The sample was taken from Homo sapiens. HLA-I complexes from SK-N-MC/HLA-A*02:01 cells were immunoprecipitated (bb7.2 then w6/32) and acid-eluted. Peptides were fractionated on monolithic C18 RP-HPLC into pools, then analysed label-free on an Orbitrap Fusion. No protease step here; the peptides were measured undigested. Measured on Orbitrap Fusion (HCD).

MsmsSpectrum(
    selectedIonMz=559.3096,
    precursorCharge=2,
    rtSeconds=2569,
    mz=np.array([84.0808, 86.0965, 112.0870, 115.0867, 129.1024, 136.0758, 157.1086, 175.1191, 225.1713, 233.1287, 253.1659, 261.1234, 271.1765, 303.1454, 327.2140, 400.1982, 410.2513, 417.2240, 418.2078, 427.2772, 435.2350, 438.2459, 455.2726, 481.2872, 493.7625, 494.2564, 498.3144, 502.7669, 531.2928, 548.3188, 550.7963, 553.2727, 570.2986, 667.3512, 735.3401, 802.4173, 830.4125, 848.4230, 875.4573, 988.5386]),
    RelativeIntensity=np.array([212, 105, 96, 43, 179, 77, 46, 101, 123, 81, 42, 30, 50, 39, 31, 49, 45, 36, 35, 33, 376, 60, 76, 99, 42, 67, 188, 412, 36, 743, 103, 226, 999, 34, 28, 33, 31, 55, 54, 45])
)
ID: RLGQDPYRL
Posterior probability: 99%
Chemical formula: C49H80N16O14 | Precursor mass error: +0.6 ppm | Bonds covered: 7 of 8 | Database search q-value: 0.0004 | Measured neutral mass: 1116.605 Da | Residues the ladder does not order: R1-L2
Peak assignments: 86.10 is imm L/I, 112.09 is imm R-NH3, 136.08 is imm Y, 233.13 is internal-PY-CO, 253.17 is b2-NH3, 261.12 is internal-PY, 271.18 is y2-NH3, 327.21 is b3, 417.22 is internal-PYR, 427.28 is a4, 438.25 is b4-NH3, 455.27 is b4, 493.76 is b8++, 531.29 is y4-NH3, 548.32 is y4, 550.80 is parent-NH3++, 553.27 is b5-NH3, 570.30 is b5, 667.35 is b6, 802.42 is a7, 830.41 is b7, 848.42 is y7